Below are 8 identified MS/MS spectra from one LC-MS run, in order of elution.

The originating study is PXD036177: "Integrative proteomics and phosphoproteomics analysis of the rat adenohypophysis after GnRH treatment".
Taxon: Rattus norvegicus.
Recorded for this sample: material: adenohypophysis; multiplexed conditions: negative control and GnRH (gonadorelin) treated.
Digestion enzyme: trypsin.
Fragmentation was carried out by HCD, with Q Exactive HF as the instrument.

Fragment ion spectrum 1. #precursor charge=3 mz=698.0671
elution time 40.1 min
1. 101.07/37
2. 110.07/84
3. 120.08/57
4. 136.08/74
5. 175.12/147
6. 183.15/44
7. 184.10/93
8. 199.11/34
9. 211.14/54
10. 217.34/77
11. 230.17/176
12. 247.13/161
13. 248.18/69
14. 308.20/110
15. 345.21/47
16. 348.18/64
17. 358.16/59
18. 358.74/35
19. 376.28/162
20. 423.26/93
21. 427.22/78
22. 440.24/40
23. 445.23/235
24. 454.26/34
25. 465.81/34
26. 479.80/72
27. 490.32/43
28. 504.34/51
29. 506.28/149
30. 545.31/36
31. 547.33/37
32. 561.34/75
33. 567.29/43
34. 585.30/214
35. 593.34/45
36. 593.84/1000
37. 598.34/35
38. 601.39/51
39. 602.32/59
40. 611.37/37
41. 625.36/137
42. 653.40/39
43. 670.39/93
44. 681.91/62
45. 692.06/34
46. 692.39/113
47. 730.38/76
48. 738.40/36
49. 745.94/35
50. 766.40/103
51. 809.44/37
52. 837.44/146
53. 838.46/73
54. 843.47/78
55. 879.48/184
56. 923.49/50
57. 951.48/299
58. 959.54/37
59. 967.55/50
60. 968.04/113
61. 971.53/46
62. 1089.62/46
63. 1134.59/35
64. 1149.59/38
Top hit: (+229.16)-K(+229.16)EELYQLQGQLER, probability 99%
Modifications: a TMT 6/10/11-plex tag on the N-terminus and a TMT 6/10/11-plex tag on K1
Intensity explained: 28%
Order taken from the database: K1-E2, Q10-E12
Marked peaks: 101.07 imm(Q), 136.08 imm(Y), 175.12 y(1), 230.17 intact tag, 358.74 b(2)²⁺, 423.26 b(3)²⁺, 479.80 b(4)²⁺, 545.31 y(4), 561.34 b(5)²⁺, 585.30 y(5)-NH3, 602.32 y(5), 625.36 b(6)²⁺, 681.91 b(7)²⁺, 692.06 parent-H2O³⁺, 692.39 parent-NH3³⁺, 730.38 y(6), 745.94 b(8)²⁺, 843.47 y(7), 959.54 b(12)²⁺, 971.53 y(8), 1134.59 y(9)

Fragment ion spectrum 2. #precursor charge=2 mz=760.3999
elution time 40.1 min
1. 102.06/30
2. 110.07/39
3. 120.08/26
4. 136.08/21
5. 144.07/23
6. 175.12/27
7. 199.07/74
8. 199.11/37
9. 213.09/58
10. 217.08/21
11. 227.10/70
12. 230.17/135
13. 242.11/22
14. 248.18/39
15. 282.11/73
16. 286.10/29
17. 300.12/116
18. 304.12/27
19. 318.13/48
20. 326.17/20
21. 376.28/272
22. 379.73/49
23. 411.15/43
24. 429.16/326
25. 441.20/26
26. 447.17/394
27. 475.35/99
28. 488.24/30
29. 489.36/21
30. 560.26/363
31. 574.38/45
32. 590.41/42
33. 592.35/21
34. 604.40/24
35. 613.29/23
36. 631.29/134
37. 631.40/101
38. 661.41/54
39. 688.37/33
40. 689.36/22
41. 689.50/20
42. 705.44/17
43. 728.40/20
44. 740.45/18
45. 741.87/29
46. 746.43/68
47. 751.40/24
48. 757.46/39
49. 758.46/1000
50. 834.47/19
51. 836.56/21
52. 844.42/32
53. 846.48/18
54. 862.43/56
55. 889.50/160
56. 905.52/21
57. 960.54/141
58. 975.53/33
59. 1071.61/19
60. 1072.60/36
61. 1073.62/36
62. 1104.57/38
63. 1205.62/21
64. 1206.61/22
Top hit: (+42.01)-TSSEIAMPGEVK(+229.16), probability 99%
Modifications: acetylation on the N-terminus and a TMT 6/10/11-plex tag on K12
Intensity explained: 73%
Order taken from the database: G9-E10
Marked peaks: 102.06 imm(E), 144.07 b(1), 199.07 int(SE-H2O), 213.09 b(2)-H2O, 217.08 int(SE), 230.17 intact tag, 286.10 int(SSE-H2O), 300.12 b(3)-H2O, 304.12 int(SSE), 318.13 b(3), 376.28 y(1), 429.16 b(4)-H2O, 447.17 b(4), 475.35 y(2), 560.26 b(5), 613.29 b(6)-H2O, 631.29 b(6), 661.41 y(4), 740.45 y(5)-H2O, 751.40 parent-H2O²⁺, 758.46 y(5), 889.50 y(6), 960.54 y(7), 1073.62 y(8)

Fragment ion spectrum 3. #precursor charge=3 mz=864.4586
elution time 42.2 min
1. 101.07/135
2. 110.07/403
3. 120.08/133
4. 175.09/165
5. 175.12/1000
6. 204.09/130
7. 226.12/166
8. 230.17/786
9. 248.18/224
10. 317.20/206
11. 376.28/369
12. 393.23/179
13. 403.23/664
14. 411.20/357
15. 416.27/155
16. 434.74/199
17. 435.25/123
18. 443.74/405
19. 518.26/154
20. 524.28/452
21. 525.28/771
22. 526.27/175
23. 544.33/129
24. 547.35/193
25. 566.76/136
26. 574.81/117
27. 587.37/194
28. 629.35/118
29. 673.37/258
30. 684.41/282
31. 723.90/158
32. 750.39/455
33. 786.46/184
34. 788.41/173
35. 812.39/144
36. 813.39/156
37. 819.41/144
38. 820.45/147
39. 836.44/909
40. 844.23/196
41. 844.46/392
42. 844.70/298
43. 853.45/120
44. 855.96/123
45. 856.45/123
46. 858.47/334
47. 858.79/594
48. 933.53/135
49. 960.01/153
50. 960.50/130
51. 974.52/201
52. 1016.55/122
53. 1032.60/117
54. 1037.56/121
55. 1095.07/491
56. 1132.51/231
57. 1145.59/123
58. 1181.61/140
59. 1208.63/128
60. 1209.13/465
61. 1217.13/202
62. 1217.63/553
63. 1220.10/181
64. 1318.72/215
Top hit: (+229.16)-SVQELTEENQSLK(+229.16)EDLDR, probability 99%
Modifications: a TMT 6/10/11-plex tag on the N-terminus and a TMT 6/10/11-plex tag on K13
Intensity explained: 37%
Order taken from the database: T6-E7, N9-E14, L16-D17
Marked peaks: 101.07 imm(Q), 175.12 y(1), 230.17 intact tag, 317.20 b(1), 403.23 y(3), 416.27 b(2), 518.26 y(4), 544.33 b(3), 673.37 b(4), 723.90 y(10)²⁺, 786.46 b(5), 788.41 y(11)²⁺, 858.47 parent-H2O³⁺, 858.79 parent-NH3³⁺, 960.01 y(14)²⁺, 1016.55 b(7), 1037.56 b(14)²⁺, 1095.07 b(15)²⁺, 1145.59 b(8), 1209.13 b(17)²⁺

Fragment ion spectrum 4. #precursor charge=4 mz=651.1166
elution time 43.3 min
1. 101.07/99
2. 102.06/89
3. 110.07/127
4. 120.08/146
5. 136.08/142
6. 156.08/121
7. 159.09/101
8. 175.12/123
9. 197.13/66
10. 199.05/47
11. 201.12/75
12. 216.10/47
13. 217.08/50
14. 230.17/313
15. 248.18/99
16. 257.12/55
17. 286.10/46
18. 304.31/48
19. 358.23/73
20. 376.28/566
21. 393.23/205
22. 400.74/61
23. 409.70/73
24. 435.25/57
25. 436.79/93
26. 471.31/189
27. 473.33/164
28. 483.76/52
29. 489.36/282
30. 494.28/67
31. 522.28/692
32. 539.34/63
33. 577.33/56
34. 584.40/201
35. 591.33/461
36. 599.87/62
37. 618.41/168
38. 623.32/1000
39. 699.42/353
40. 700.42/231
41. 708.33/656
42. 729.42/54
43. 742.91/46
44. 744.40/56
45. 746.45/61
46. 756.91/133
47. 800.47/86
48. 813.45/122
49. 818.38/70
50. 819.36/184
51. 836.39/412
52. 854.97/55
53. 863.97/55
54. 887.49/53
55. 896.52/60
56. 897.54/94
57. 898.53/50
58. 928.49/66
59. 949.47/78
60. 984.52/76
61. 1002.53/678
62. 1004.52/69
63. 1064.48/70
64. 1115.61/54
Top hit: (+229.16)-STDGAYK(+229.16)PSFLTEQELK(+229.16), probability 99%
Modifications: a TMT 6/10/11-plex tag on the N-terminus, a TMT 6/10/11-plex tag on K7 and a TMT 6/10/11-plex tag on K17
Intensity explained: 27%
Order taken from the database: S1-K7, P8-F10
Marked peaks: 101.07 imm(Q), 102.06 imm(E), 120.08 imm(F), 136.08 imm(Y), 230.17 intact tag, 376.28 y(1), 489.36 y(2), 591.33 b(7)²⁺, 618.41 y(3), 729.42 y(4)-NH3, 756.91 b(10)²⁺, 813.45 b(11)²⁺, 854.97 b(12)-H2O²⁺, 863.97 b(12)²⁺, 928.49 b(13)²⁺
Likely co-fragmented peptide: (+229.16)-QLLDTSDIQGEEFAR, 3+, precursor 651.01. Ions: 175.12 y(1), 471.31 b(2), 584.40 b(3), 699.42 b(4), 708.33 y(6), 800.47 b(5), 836.39 y(7), 1002.53 b(7), 1115.61 b(8)

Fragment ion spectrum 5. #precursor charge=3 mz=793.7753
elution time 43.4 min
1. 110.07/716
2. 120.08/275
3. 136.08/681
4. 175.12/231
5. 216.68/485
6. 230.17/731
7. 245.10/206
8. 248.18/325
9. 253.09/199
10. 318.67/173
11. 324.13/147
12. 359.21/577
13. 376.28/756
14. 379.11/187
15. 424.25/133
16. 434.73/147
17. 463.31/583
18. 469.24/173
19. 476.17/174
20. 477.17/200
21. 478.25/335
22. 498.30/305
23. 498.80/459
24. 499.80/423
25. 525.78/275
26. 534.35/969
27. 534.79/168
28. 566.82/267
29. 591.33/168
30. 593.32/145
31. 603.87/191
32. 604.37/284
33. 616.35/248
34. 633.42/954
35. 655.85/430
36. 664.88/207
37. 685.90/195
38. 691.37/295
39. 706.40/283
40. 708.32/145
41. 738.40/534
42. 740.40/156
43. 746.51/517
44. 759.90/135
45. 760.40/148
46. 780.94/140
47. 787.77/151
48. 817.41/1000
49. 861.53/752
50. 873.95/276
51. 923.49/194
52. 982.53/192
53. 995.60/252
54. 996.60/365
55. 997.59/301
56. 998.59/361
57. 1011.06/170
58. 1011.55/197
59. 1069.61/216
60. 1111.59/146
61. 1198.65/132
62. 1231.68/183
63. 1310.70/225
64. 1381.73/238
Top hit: (+229.16)-EPHFQSLLEAHDIVASK(+229.16), probability 99%
Modifications: a TMT 6/10/11-plex tag on the N-terminus and a TMT 6/10/11-plex tag on K17
Intensity explained: 63%
Order taken from the database: P2-H3
Marked peaks: 110.07 imm(H), 120.08 imm(F), 230.17 intact tag, 253.09 int(HD), 324.13 int(AHD), 359.21 b(1), 376.28 y(1), 434.73 b(5)²⁺, 463.31 y(2), 469.24 b(6)-H2O²⁺, 478.25 b(6)²⁺, 499.80 y(7)²⁺, 525.78 b(7)-H2O²⁺, 534.35 y(3), 534.79 b(7)²⁺, 591.33 b(8)²⁺, 593.32 b(3), 633.42 y(4), 655.85 b(9)²⁺, 691.37 b(10)²⁺, 740.40 b(4), 746.51 y(5), 759.90 b(11)²⁺, 760.40 b(11)²⁺ iso1, 787.77 parent-H2O³⁺, 817.41 b(12)²⁺, 861.53 y(6), 873.95 b(13)²⁺, 923.49 b(14)²⁺, 998.59 y(7), 1011.06 y(16)²⁺, 1069.61 y(8), 1198.65 y(9), 1310.70 b(9), 1381.73 b(10)

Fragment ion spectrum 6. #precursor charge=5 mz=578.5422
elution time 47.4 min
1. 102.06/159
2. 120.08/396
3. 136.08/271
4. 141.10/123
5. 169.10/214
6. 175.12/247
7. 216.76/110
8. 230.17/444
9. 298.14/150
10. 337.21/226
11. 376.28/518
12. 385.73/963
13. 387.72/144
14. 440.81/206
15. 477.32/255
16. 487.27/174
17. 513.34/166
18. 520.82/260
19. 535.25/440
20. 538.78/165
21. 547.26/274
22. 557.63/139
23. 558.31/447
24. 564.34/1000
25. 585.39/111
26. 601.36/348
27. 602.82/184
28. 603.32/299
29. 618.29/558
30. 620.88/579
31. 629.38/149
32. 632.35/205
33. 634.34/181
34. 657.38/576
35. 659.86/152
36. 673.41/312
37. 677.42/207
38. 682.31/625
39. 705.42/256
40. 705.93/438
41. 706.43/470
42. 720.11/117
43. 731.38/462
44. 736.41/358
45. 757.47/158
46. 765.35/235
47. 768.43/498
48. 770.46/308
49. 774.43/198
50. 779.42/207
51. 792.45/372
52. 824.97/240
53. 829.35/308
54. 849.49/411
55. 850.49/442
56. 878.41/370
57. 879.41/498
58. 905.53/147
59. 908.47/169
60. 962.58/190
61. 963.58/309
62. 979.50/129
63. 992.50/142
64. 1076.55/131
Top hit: (+229.16)-SDDALLK(+229.16)NYGLLSC(+57.02)FK(+229.16)K(+229.16), probability 99%
Modifications: a TMT 6/10/11-plex tag on the N-terminus, a TMT 6/10/11-plex tag on K7, carbamidomethylation on C14, a TMT 6/10/11-plex tag on K16 and a TMT 6/10/11-plex tag on K17
Intensity explained: 38%
Order taken from the database: S1-D3, L6-K7, N8-Y9, F15-K16
Marked peaks: 120.08 imm(F), 136.08 imm(Y), 230.17 intact tag, 376.28 y(1), 440.81 y(3)²⁺, 520.82 y(4)²⁺, 547.26 b(3), 564.34 y(5)²⁺, 585.39 int(LK(+229.16)N), 601.36 b(7)²⁺, 618.29 b(4), 620.88 y(6)²⁺, 677.42 y(7)²⁺, 705.93 y(8)²⁺, 706.43 y(8)²⁺ iso1, 720.11 y(12)³⁺, 731.38 b(5), 768.43 b(10)²⁺, 824.97 b(11)²⁺
Likely co-fragmented peptide: (+229.16)-IFTNSLM(+15.99)FGTSDR, 3+, precursor 578.63. Ions: 175.12 y(1), 535.25 y(5), 682.31 y(6), 705.42 b(4), 792.45 b(5), 829.35 y(7), 905.53 b(6)

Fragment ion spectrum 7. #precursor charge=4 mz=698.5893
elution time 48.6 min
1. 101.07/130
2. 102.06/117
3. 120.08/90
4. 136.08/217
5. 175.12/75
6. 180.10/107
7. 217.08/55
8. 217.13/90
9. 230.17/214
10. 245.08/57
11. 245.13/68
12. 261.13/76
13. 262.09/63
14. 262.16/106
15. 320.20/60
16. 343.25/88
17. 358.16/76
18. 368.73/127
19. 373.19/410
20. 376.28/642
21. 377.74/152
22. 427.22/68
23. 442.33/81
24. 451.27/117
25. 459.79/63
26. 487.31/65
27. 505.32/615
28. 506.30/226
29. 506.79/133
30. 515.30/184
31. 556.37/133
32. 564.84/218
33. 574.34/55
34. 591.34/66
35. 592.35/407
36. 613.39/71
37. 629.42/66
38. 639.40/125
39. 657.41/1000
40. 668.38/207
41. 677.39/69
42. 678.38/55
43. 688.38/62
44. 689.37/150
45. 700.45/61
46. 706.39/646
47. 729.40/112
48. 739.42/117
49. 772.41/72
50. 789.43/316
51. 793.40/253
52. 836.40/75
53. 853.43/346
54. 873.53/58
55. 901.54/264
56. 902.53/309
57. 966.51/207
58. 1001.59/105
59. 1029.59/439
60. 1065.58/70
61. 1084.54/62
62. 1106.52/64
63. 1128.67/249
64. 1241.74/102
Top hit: (+229.16)-M(+15.99)TLSDPSELDELMSEEAYEK(+229.16), probability 90%
Modifications: a TMT 6/10/11-plex tag on the N-terminus, oxidation on M1 and a TMT 6/10/11-plex tag on K20
Intensity explained: 26%
Order taken from the database: M1-L3, P6-E8, L9-M13, S14-E16
Marked peaks: 102.06 imm(E), 136.08 imm(Y), 230.17 intact tag, 358.16 int(ELD), 376.28 y(1), 427.22 int(PSEL), 487.31 y(2)-H2O, 505.32 y(2), 591.34 b(3), 668.38 y(3), 678.38 b(4), 729.40 b(5)-CH4SO, 739.42 y(4), 793.40 b(5), 1084.54 y(7), 1106.52 b(8)
Likely co-fragmented peptide: (+229.16)-IVNTPFQVLM(+15.99)NSEK(+229.16), 3+, precursor 698.73. Ions: 442.33 b(2), 592.35 y(3), 657.41 b(4), 706.39 y(4), 853.43 y(5), 901.54 b(6), 966.51 y(6), 1029.59 b(7), 1065.58 y(7), 1128.67 b(8), 1241.74 b(9)

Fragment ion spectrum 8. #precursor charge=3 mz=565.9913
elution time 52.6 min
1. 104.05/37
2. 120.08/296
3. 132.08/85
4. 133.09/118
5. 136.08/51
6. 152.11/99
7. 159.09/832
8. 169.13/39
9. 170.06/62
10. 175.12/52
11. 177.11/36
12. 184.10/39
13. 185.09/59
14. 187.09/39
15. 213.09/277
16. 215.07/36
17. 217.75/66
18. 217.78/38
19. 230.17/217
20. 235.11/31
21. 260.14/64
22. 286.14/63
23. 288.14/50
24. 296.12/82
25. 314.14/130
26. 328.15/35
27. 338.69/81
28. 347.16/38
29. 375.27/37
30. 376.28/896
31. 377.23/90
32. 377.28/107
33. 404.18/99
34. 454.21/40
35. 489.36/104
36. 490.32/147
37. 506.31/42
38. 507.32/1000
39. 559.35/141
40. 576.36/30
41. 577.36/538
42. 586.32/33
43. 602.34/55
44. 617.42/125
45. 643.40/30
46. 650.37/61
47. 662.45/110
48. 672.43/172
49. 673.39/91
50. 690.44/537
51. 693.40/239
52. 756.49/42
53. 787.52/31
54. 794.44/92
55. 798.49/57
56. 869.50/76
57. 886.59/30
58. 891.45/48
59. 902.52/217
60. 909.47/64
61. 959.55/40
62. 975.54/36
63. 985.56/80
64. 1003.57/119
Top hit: (+229.16)-FLSLPDTWMK(+229.16), probability 99%
Modifications: a TMT 6/10/11-plex tag on the N-terminus and a TMT 6/10/11-plex tag on K10
Intensity explained: 75%
Order taken from the database: F1-L2
Marked peaks: 104.05 imm(M), 120.08 imm(F), 159.09 imm(W), 185.09 int(PD-CO), 213.09 int(PD), 230.17 intact tag, 260.14 int(TW-CO), 288.14 int(TW), 296.12 int(PDT-H2O), 314.14 int(PDT), 338.69 y(3)-NH3²⁺, 376.28 y(1), 490.32 b(2), 507.32 y(2), 559.35 b(3)-H2O, 577.36 b(3), 662.45 a(4), 672.43 b(4)-H2O, 690.44 b(4), 693.40 y(3), 794.44 y(4), 891.45 y(5)-H2O, 902.52 b(6), 909.47 y(5), 985.56 b(7)-H2O, 1003.57 b(7)